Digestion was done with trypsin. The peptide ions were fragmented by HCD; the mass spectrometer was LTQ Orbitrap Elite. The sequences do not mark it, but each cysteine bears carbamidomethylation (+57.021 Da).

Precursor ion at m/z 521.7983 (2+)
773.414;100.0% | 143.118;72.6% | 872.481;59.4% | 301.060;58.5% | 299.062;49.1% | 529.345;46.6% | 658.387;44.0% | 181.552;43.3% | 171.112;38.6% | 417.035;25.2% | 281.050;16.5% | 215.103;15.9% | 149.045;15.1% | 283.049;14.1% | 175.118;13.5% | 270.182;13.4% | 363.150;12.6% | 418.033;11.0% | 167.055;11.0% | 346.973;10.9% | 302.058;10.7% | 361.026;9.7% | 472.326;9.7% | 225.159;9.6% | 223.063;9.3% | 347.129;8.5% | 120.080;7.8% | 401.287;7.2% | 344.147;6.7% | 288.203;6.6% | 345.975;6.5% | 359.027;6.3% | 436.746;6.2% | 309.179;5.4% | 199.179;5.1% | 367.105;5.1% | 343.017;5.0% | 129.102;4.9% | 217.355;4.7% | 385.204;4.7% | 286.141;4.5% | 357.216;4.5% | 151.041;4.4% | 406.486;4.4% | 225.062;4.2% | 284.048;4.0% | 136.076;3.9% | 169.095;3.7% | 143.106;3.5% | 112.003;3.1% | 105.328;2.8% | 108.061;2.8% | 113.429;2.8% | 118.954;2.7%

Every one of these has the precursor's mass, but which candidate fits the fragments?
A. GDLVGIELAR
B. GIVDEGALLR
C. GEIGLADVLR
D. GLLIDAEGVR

GIVDEGALLR, option B.

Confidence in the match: confident, 99%
Fragment annotation: {"y1+": 175.118, "y2+": 288.203, "y3+": 401.287, "y4+": 472.326, "y5+": 529.345, "y6+": 658.387, "y7+": 773.414, "y8+": 872.481, "y8++": 436.746, "b2+": 171.112, "b3+": 270.182, "b4+": 385.204, "a2+": 143.118, "a4+": 357.216, "VD internal": 215.103, "VDE internal": 344.147}